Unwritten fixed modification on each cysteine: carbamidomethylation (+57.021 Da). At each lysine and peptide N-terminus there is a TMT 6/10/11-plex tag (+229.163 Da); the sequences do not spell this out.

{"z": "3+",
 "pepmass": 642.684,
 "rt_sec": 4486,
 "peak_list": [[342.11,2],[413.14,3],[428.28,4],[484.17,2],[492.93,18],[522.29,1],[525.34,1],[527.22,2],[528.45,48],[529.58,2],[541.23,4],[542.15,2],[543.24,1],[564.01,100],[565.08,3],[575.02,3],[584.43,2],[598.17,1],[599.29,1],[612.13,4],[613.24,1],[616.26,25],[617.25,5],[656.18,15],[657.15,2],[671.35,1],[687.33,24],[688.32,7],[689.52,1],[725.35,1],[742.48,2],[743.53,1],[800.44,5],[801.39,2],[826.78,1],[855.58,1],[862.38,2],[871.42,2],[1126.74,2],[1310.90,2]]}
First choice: LQLSALEAALAPDEAQG, probability 99%
Elemental formula: C81[13C]4H141N20[15N]O29
Matched intensity: 86%
Cleavages seen: 8 of 16
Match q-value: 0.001
Measured neutral mass: 1925.030 Da
Stretches of unproven order: L1-L3, S4-A5, P12-G17
Labelled peaks: 564.01 is b9²⁺, 528.45 is b8²⁺, 616.26 is y6, 687.33 is y7, 492.93 is b7²⁺, 656.18 is b11²⁺, 688.32 is y7 M+1, 800.44 is y8, 617.25 is y6 M+1, 428.28 is b6²⁺, 742.48 is b5, 1310.90 is b11, 801.39 is y8 M+1, 1126.74 is b9, 584.43 is b3, 871.42 is y9, 855.58 is b6, 743.53 is b5 M+1

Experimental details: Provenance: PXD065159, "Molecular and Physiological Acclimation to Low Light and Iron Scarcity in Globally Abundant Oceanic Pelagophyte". Derived from Pelagomonas calceolata. The protease here was trypsin. Instrument used: LTQ Orbitrap Velos. Fragmentation used: CID. Expect fragment mass errors of up to 0.5 m/z.